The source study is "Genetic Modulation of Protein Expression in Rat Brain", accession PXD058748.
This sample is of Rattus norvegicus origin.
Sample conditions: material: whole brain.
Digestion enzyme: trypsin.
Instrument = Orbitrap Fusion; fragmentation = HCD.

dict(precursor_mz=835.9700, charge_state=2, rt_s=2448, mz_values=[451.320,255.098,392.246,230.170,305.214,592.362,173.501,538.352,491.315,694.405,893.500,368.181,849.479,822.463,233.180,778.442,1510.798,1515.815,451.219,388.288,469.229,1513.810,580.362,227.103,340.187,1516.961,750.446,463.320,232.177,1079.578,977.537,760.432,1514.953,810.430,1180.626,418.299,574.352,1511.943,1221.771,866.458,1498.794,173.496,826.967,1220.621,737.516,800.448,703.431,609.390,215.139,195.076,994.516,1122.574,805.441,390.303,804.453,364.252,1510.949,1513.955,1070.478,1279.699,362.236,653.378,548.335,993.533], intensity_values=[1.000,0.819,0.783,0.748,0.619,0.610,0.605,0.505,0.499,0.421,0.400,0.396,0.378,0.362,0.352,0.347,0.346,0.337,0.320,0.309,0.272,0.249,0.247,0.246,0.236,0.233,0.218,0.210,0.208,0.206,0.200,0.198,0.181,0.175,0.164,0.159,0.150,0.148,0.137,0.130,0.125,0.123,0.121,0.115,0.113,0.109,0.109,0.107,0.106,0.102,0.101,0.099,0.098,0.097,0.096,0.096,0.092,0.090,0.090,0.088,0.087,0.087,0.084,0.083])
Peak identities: y1 451.32 | y2 580.36 | y3 694.41 | y4 822.46 | y5 893.50 | y6 1079.58 | y7 1180.63 | y8 1279.70 | b1 392.25 | b2 491.32 | b3 592.36 | b4 778.44 | b5 849.48 | b6 977.54 | b8 1220.62 | y4-H2O 804.45 | y4-NH3 805.44 | b3-H2O 574.35 | b4-H2O 760.43 | a1 364.25 | a2 463.32 | a4 750.45 | prec-H2O(2+) 826.97 | tag ion 305.21
Candidate sequences: {"(tmtpro)-SVTWAQNEK(tmtpro)": "99%"}
Mods: a TMTpro tag on the N-terminus and a TMTpro tag on K9
Theoretical neutral mass: 1669.9285 Da
Intensity explained: 46%
Species: Rattus norvegicus